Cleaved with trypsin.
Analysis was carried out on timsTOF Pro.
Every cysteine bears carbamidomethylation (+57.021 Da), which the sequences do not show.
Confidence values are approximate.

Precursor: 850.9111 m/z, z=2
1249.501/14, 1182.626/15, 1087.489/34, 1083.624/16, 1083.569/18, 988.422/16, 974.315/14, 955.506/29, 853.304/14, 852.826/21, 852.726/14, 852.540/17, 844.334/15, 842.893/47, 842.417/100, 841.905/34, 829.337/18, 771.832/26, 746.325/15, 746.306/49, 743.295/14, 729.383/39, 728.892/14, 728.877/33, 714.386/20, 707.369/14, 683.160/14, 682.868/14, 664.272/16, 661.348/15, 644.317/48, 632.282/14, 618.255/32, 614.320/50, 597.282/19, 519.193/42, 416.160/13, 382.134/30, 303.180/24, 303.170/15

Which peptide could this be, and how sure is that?
1. EDHHVQLEVPVDQR (confidence 99%)

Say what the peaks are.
{"303.18": "y2", "614.32": "y5", "955.51": "y8", "1083.57": "y9", "1182.63": "y10", "728.89": "y12(2+)", "382.13": "b3", "519.19": "b4", "618.26": "b5", "746.33": "b6", "1087.49": "b9", "841.91": "parent-H2O(2+)", "842.42": "parent-NH3(2+)"}

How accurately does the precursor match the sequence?
Error in ppm: -11.8 (calculated m/z 850.9212).

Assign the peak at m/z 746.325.
The peak at m/z 746.325 comes from b6, that is, the first 6 residues (EDHHVQ), charge 1+.